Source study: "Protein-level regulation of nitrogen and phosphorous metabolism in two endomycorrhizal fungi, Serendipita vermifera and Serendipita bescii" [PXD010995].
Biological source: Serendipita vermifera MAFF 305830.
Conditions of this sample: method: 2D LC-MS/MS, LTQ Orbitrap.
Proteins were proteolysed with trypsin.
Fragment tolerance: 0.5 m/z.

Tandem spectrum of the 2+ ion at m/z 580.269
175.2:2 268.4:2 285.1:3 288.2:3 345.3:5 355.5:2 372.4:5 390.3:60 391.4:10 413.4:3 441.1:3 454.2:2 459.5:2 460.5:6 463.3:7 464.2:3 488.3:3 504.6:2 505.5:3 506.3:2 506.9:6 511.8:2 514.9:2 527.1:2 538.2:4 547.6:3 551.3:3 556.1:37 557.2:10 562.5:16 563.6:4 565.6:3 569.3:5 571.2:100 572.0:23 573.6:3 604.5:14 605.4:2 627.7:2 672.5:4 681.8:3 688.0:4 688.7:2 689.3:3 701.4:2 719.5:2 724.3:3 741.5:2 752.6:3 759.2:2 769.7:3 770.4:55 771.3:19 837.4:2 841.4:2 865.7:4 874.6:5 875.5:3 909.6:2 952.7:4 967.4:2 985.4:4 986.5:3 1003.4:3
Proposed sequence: FSALDVDSAGR plus a sodium ion in place of a proton (+21.982 Da), site not determined
Match confidence: highly likely, 90%
Neutral mass: 1158.523 Da
Fragment ions:
175.2	y1
285.1	y3-H2O
288.2	b3-H2O
390.3	y4
391.4	y4 13C
488.3	y5-NH3
538.2	b5-H2O
556.1	b5
557.2	b5 13C
571.2	precursor-H2O++
604.5	y6
605.4	y6 13C
724.3	y7-NH3
770.4	b7
771.3	b7 13C
837.4	y8-NH3
967.4	b10-H2O
985.4	b10
986.5	b10 13C